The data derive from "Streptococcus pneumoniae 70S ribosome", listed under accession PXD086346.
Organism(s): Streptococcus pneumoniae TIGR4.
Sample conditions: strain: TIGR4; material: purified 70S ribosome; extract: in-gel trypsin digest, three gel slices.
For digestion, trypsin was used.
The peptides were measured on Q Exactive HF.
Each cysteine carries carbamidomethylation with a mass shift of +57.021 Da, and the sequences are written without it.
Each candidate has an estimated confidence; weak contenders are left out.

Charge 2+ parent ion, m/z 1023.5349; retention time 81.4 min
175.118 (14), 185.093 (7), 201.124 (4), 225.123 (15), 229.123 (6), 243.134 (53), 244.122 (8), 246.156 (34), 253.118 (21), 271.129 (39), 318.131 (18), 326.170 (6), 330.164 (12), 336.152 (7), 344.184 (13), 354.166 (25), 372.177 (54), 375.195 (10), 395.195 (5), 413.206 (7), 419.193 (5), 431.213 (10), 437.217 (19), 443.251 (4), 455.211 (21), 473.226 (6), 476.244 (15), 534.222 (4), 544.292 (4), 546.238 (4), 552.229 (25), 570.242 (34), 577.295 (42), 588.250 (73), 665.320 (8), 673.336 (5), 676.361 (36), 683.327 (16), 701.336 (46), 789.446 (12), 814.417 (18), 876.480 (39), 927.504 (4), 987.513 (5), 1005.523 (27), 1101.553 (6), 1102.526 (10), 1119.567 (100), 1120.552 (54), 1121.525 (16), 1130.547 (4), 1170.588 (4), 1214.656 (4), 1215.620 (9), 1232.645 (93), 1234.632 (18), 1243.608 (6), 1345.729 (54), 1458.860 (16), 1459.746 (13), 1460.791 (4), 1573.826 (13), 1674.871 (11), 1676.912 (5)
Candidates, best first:
1) [Acetyl]-DLTTDLLINESIVTTEAR: strong, 85%
2) something unlisted: very weak, 15%
Molecular formula: C87H148N22O34
Precursor mass error: +1.2 ppm
Matched intensity: 79%
Backbone bonds with an ion: 16 of 17
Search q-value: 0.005
Residues the ladder does not order: D1-L2
Peak annotations: 175.118 = y(1) | 201.124 = SI internal | 243.134 = a(2) | 246.156 = y(2) | 253.118 = b(2)-H2O | 271.129 = b(2) | 318.131 = TTD internal | 330.164 = TDL internal | 344.184 = a(3) | 354.166 = b(3)-H2O | 372.177 = b(3) | 375.195 = y(3) | 431.213 = LTTD internal | 443.251 = TDLL internal | 455.211 = b(4)-H2O | 473.226 = b(4) | 476.244 = y(4) | 570.242 = b(5)-H2O | 577.295 = y(5) | 588.250 = b(5) | 673.336 = a(6) | 676.361 = y(6) | 683.327 = b(6)-H2O | 701.336 = b(6) | 789.446 = y(7) | 814.417 = b(7) | 876.480 = y(8) | 927.504 = b(8) | 987.513 = y(9)-H2O | 1005.523 = y(9) | 1101.553 = y(10)-H2O | 1102.526 = y(10)-NH3 | 1119.567 = y(10) | 1170.588 = b(10) | 1215.620 = y(11)-NH3 | 1232.645 = y(11) | 1345.729 = y(12) | 1573.826 = y(14) | 1674.871 = y(15)